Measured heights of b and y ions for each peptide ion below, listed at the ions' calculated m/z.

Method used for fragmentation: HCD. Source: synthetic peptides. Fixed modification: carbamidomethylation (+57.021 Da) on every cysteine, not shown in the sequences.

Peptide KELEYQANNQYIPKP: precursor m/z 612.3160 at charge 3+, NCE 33
116.0706  666 "y1"
171.1128  61 "y3++"
186.1181  30 "b3++"
244.1656  242 "y2"
258.1448  76 "b2"
341.2183  999 "y3"
371.2289  121 "b3"
396.2003  45 "b6++"
454.3024  212 "y4"
500.2715  348 "b4"
545.7618  121 "b9++"
609.7911  166 "b10++"
617.3657  212 "y5"
663.3348  333 "b5"
745.4243  61 "y6"
791.3934  242 "b6"
859.4672  61 "y7"
860.4387  45 "b14++"
862.4305  166 "b7"
976.4734  106 "b8"
1044.5472  45 "y9"
1090.5164  61 "b9"
1381.6383  61 "b11"

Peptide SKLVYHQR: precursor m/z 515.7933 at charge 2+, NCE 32
175.1190  430 "y1"
216.1343  410 "b2"
302.1535  50 "y4++"
303.1775  70 "y2"
329.2183  220 "b3"
351.6877  40 "y5++"
408.2298  160 "y6++"
428.2867  80 "b4"
440.2365  230 "y3"
472.2773  80 "y7++"
603.2997  669 "y4"
702.3682  759 "y5"
728.4090  30 "b6"
815.4523  999 "y6"
856.4676  80 "b7"

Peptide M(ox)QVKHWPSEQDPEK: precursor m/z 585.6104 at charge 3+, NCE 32
147.1128  270 "y1"
276.1013  150 "b2"
276.1554  80 "y2"
320.6654  40 "b5++"
373.2082  999 "y3"
375.1697  110 "b3"
413.7051  130 "b6++"
462.2314  30 "b7++"
465.2142  410 "y8++"
488.2351  80 "y4"
503.2646  50 "b4"
616.2937  110 "y5"
626.7833  80 "y10++"
634.2980  40 "b10++"
640.3235  80 "b5"
690.8307  30 "y11++"
691.8115  340 "b11++"
740.3650  100 "y12++"
745.3363  110 "y6"
804.8592  20 "b13++"
826.4028  180 "b6"
832.3683  310 "y7"
929.4211  969 "y8"
1115.5004  80 "y9"
1252.5593  20 "y10"

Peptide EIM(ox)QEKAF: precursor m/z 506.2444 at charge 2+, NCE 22
166.0863  999 "y1"
237.1234  340 "y2"
243.1339  160 "b2"
365.2183  350 "y3"
385.1811  609 "y6++"
388.1864  30 "b6++"
390.1693  90 "b3"
423.7049  110 "b7++"
441.7231  70 "y7++"
494.2609  300 "y4"
518.2279  10 "b4"
622.3195  470 "y5"
647.2705  70 "b5"
769.3549  529 "y6"
775.3655  30 "b6"
846.4026  250 "b7"

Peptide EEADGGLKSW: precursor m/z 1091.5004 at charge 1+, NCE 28
205.0972  10 "y1"
259.0925  70 "b2"
292.1292  80 "y2"
330.1296  70 "b3"
420.2242  999 "y3"
445.1565  50 "b4"
502.1780  20 "b5"
533.3082  170 "y4"
559.1995  410 "b6"
590.3297  130 "y5"
647.3511  599 "y6"
672.2835  559 "b7"
762.3781  160 "y7"
800.3785  260 "b8"
833.4152  270 "y8"
887.4105  759 "b9"
962.4578  60 "y9"

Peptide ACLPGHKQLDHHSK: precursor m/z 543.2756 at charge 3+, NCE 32
147.1128  20 "y1"
232.0750  579 "b2"
234.1448  80 "y2"
345.1591  60 "b3"
371.2037  60 "y3"
508.2627  150 "y4"
560.7820  10 "b10++"
565.2967  100 "y9++"
593.8074  110 "y10++"
623.2896  50 "y5"
642.3338  999 "y11++"
698.8759  380 "y12++"
736.3737  40 "y6"
778.8912  50 "y13++"
864.4323  60 "y7"
992.5272  60 "y8"

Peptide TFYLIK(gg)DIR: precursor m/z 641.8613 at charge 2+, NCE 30
175.1190  110 "y1"
249.1234  629 "b2"
288.2030  460 "y2"
379.7296  70 "y5++"
403.2299  130 "y3"
412.1867  430 "b3"
436.2716  60 "y6++"
517.8033  200 "y7++"
525.2708  140 "b4"
591.3375  30 "y8++"
638.3548  30 "b5"
645.3679  529 "y4"
758.4519  749 "y5"
871.5359  719 "y6"
880.4927  10 "b6"
995.5197  30 "b7"
1034.5994  999 "y7"
1181.6677  20 "y8"

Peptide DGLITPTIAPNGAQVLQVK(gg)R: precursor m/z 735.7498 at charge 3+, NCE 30
173.0557  60 "b2"
175.1190  90 "y1"
286.1397  999 "b3"
379.2376  20 "y5++"
399.2238  180 "b4"
417.2568  110 "y2"
428.7718  10 "y6++"
500.2715  220 "b5"
516.3253  140 "y3"
613.8518  20 "y10++"
644.3839  230 "y4"
662.3782  569 "y11++"
697.8968  340 "y12++"
754.4388  50 "y13++"
757.4679  310 "y5"
804.9626  90 "y14++"
811.4560  10 "b8"
853.4890  799 "y15++"
856.5363  160 "y6"
882.4931  20 "b9"
904.0129  350 "y16++"
960.5549  20 "y17++"
984.5949  130 "y7"
1055.6320  40 "y8"
1112.6534  60 "y9"
1226.6964  50 "y10"
1323.7491  709 "y11"
1394.7863  160 "y12"
1507.8704  20 "y13"
1608.9180  20 "y14"

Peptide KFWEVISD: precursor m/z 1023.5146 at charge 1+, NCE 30
221.0768  70 "y2"
276.1707  90 "b2"
334.1609  270 "y3"
462.2500  250 "b3"
562.2719  270 "y5"
591.2925  330 "b4"
690.3610  999 "b5"
803.4450  779 "b6"
890.4771  160 "b7"

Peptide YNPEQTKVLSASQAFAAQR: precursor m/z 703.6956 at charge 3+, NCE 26
175.1190  110 "y1"
303.1775  90 "y2"
374.2146  150 "y3"
431.2087  30 "b7++"
439.7276  50 "y8++"
445.2518  320 "y4"
480.7429  50 "b8++"
537.2849  90 "b9++"
575.3042  50 "y11++"
580.8010  110 "b10++"
592.3202  929 "y5"
616.3195  120 "b11++"
659.8355  150 "b12++"
663.3573  999 "y6"
723.8648  180 "b13++"
759.3834  200 "b14++"
791.4158  410 "y7"
832.9175  50 "b15++"
861.4101  230 "b7"
868.4361  40 "b16++"
878.4479  669 "y8"
949.4850  260 "y9"
960.4785  260 "b8"
973.5081  60 "y18++"
1036.5171  460 "y10"
1073.5626  170 "b9"
1149.6011  110 "y11"
1160.5946  60 "b10"
1231.6317  70 "b11"
1318.6637  40 "b12"